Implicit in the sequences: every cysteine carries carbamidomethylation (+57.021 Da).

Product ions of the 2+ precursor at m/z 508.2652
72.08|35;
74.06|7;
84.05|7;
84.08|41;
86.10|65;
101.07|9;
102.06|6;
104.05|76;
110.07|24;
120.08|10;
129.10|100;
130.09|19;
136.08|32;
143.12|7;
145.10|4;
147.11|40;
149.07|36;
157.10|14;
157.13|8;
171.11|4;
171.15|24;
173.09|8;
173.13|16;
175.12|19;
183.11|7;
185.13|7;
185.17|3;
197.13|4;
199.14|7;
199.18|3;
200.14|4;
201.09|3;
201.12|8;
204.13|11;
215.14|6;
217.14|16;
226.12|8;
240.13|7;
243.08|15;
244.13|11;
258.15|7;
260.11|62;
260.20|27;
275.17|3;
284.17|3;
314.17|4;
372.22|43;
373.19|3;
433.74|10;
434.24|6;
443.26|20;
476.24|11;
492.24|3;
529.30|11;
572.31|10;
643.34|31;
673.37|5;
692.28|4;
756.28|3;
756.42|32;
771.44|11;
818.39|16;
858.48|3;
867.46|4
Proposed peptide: no reliable match
Measured neutral mass: 1014.516 Da

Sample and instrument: Enzyme: trypsin.